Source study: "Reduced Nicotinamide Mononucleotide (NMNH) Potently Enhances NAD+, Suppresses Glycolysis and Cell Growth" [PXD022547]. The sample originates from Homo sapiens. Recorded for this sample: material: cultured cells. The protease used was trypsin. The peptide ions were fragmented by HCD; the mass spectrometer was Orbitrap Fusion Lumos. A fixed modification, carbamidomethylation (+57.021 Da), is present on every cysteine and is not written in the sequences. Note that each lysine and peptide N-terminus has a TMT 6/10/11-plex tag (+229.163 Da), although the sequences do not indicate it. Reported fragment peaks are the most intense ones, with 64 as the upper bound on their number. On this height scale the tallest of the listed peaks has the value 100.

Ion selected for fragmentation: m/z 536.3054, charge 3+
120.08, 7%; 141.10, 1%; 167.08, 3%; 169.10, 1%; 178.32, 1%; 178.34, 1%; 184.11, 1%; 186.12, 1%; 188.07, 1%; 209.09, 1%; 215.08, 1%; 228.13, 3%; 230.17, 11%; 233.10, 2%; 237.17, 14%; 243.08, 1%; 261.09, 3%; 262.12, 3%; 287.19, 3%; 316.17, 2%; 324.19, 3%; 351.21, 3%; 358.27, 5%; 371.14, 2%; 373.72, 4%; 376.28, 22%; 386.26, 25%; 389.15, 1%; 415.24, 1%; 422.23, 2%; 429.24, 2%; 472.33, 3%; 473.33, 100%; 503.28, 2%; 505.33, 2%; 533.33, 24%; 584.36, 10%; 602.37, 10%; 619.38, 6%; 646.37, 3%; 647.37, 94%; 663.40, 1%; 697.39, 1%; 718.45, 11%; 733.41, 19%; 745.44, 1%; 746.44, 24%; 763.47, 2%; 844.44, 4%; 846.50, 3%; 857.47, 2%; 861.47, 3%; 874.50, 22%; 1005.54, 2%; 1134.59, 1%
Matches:
1. GVFNVQMEPK: 0.99
Modifications: only the fixed ones | Formula: C67[13C]8H121N15[15N]2O19S | Theoretical neutral mass: 1605.8954 Da | Matched intensity: 91% | Bond coverage: 9 of 9 | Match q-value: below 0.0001 | Protein: Eukaryotic translation initiation factor 2 subunit 1 (EIF2S1, P05198) | Position in protein: 267-276 | Taxon: Homo sapiens | Observed mass: 1605.894 Da | Order taken from the database: none
Fragment annotation:
120.08: immonium F
228.13: VQ internal
230.17: cleaved tag
233.10: ME-CO internal
237.17: y_2++
243.08: ME-H2O internal
261.09: ME internal
262.12: FN internal
287.19: b_1+
358.27: a_2+
371.14: QME-H2O internal
376.28: y_1+
386.26: b_2+
389.15: QME internal
422.23: y_5-H2O++
473.33: y_2+
505.33: a_3+
533.33: b_3+
584.36: y_3-H2O+
602.37: y_3+
619.38: a_4+
647.37: b_4+
718.45: a_5+
733.41: y_4+
746.44: b_5+
844.44: y_5-NH3+
846.50: a_6+
857.47: b_6-NH3+
861.47: y_5+
874.50: b_6+
1005.54: b_7+
1134.59: b_8+